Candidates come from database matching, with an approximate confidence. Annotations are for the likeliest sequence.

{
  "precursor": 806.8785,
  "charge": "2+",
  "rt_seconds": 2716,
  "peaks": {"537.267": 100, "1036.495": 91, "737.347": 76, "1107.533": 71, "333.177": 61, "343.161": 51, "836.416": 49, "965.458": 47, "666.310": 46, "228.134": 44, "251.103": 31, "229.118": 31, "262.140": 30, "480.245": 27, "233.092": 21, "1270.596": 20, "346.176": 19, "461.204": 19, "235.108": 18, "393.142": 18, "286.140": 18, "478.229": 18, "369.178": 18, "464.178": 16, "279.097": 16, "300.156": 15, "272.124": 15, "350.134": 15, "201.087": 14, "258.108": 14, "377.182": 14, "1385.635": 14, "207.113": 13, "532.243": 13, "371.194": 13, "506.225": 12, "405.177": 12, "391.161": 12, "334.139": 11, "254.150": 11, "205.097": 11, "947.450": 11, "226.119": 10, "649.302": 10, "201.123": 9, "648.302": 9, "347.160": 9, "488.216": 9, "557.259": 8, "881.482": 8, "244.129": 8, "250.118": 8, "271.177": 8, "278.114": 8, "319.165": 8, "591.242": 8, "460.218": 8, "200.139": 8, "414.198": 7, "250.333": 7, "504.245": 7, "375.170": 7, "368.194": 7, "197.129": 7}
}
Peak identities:
a3	200.139
int. AE	201.087
int. LD-28	201.123
int. GF	205.097
int. YA-28	207.113
b3	228.134
int. LD	229.118
int. YA	235.108
y2-18	244.129
int. DY-28	251.103
int. AEG	258.108
y2	262.140
int. AAE	272.124
int. DY	279.097
int. GLD	286.140
int. AEV	300.156
y3	333.177
int. EGF	334.139
b4	343.161
int. DYA	350.134
int. AAEV	371.194
int. GFAD	391.161
int. AEGF	405.177
a5	478.229
y4	480.245
b5-18	488.216
b5	506.225
y5	537.267
b7	648.302
y6	666.310
y7	737.347
y8	836.416
b10	947.450
y9	965.458
y10	1036.495
y11	1107.533
y12	1270.596
y13	1385.635
Peptide call: GGLDYAAEVAEGFADK
Match probability: 0.99
Alternatives: none in contention
PTMs: none
Formula: C71H105N17O26
Matched intensity: 79%
Bonds covered: 12 of 15
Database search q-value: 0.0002
From protein: Polyprenyl synthetase (CT1206, Q8KD49)
Position in protein: 280-295
Protein's organism: Chlorobaculum tepidum
Stretches of unproven order: G1-L3, D15-K16

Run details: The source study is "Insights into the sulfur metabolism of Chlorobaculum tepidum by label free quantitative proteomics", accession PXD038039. Sample from Chlorobaculum tepidum TLS. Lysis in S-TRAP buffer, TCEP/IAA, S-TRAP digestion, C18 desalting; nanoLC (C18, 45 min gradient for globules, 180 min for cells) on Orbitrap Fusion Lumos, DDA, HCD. Sample details: material: extracellular sulfur globules; time: 40 hours post incubation. Proteolysis was carried out with trypsin. The technique used to fragment the peptides was HCD.